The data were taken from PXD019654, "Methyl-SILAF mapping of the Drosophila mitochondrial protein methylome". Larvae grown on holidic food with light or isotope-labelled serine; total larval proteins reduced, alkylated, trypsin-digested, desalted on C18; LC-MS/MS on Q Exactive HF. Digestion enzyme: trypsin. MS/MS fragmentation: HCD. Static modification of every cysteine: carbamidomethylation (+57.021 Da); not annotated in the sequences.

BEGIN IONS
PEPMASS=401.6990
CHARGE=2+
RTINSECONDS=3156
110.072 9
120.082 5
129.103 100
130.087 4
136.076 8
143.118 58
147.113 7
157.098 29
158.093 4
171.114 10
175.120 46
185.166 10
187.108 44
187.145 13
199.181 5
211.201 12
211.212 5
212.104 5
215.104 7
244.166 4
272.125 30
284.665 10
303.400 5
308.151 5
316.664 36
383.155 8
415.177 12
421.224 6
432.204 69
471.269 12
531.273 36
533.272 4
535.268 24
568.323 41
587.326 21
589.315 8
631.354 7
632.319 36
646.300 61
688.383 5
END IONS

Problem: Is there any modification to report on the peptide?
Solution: None.

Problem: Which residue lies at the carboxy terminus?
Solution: That is arginine (R).

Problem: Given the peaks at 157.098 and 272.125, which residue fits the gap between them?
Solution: The spacing of 115.027 matches aspartate (D), whose residue mass is 115.027.

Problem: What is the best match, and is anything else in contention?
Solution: GVDVPCR
Probability correct: 90%

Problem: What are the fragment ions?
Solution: 129.103 is a2, 157.098 is b2, 158.093 is y1-NH3, 175.120 is y1, 187.108 is internal-VD-CO, 215.104 is internal-VD, 272.125 is b3, 415.177 is y3-NH3, 432.204 is y3, 531.273 is y4, 646.300 is y5